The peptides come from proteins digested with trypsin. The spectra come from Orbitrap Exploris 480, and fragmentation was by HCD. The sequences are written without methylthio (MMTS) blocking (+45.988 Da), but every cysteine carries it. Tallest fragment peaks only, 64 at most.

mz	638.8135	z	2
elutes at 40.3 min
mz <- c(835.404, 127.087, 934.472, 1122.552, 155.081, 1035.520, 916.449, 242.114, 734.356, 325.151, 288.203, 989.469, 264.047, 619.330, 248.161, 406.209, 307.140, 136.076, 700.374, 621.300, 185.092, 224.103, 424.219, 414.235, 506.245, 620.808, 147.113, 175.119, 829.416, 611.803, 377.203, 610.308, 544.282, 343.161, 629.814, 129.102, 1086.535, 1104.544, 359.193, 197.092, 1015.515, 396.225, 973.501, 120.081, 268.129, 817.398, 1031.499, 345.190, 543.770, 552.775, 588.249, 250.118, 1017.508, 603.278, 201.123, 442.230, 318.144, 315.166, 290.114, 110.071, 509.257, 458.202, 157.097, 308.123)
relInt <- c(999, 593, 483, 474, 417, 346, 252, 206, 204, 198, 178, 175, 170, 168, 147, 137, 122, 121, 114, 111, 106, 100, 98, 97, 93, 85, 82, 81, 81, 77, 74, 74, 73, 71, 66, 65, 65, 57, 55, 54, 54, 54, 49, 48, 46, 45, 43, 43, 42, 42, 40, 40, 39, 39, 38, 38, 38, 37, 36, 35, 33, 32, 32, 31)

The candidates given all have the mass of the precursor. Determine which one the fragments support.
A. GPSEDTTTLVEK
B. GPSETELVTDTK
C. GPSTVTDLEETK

C
Matched b and y ions: 7 for A, 7 for B and 15 for C.

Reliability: 0.90
Assigned peaks:
a2: 127.09
y1-H2O: 129.10
y1: 147.11
b2: 155.08
internal-PS-CO: 157.10
internal-PS: 185.09
internal-TV: 201.12
b3-H2O: 224.10
b3: 242.11
y2: 248.16
a4: 315.17
b4-H2O: 325.15
b4: 343.16
y3-H2O: 359.19
y3: 377.20
a5: 414.24
b5-H2O: 424.22
b5: 442.23
y4: 506.25
y9-H2O^2: 509.26
y10-H2O^2: 552.78
y11^2: 610.31
y5: 619.33
precursor-H2O^2: 629.81
y6: 734.36
y7-H2O: 817.40
y7: 835.40
y8: 934.47
y9-H2O: 1017.51
y9: 1035.52
y10-H2O: 1104.54
y10: 1122.55